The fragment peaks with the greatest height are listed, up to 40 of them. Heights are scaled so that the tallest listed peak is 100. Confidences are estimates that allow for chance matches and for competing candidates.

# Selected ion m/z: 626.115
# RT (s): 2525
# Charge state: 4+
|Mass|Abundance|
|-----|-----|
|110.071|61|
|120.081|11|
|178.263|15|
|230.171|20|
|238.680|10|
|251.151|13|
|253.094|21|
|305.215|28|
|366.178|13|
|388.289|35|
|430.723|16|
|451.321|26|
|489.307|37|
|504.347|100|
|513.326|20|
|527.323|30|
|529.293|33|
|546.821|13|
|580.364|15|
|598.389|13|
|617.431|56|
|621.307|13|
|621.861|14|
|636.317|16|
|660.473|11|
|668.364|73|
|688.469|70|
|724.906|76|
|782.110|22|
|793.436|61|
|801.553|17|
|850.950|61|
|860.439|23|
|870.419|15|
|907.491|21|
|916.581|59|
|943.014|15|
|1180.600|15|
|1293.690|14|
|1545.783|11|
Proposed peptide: K(+304.21)ALAIDHLNEDQLREK(+304.21)
Assignment confidence: very high
Theoretical neutral mass: 2500.4259 Da; Matched intensity: 77%; Bonds covered: 11 of 15; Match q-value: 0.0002; Source protein: Troponin T, cardiac muscle (Tnnt2, P50752); Taxon: Mus musculus; Precursor neutral mass: 2500.431 Da; Order not shown by the fragments: K1-A2, N9-E10, Q12-R14
Fragment assignments: 504.347 b2 | 724.906 y9 2+ | 668.364 y8 2+ | 688.469 b4 | 850.950 y11 2+ | 110.071 imm H | 793.436 y10 2+ | 916.581 b6 | 617.431 b3 | 489.307 y5 2+ | 529.293 y10 3+ | 527.323 b7 2+ | 305.215 intact tag | 451.321 y1 | 907.491 y12 2+ | 253.094 internal DH | 801.553 b5 | 943.014 y13 2+ | 580.364 y2 | 621.861 precursor-NH3 4+ | 251.151 internal HL | 546.821 y6 2+ | 366.178 internal IDH | 660.473 a4

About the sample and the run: The sample analysed here came from Mus musculus. Sample details: material: heart. The protein sample was treated with trypsin for digestion. Note that the data were acquired on Orbitrap Fusion Lumos with HCD fragmentation.